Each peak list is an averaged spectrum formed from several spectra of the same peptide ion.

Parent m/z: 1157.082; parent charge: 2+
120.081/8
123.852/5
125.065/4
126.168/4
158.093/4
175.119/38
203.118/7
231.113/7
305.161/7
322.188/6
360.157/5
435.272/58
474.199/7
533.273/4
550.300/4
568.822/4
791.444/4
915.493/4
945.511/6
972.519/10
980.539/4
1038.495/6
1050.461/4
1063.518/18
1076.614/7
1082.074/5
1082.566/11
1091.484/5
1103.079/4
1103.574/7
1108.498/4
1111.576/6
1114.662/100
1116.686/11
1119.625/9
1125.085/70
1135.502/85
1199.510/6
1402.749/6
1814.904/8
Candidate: M(ox)FENITAAPADPILGLADLFR plus a sodium ion in place of a proton (+21.982 Da), site not determined (85%)
Fragment matches: 1114.662 y10; 1135.502 b11-CH4SO; 1125.085 precursor-CH4SO(2+); 435.272 y3; 175.119 y1; 120.081 imm(F); 1814.904 b18-CH4SO; 305.161 y2-NH3; 231.113 b2-CH4SO; 322.188 y2; 1199.510 b11; 550.300 y4; 533.273 y4-NH3; 158.093 y1-NH3; 791.444 y7

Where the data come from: Biological source: Escherichia coli. Dissociation method: HCD.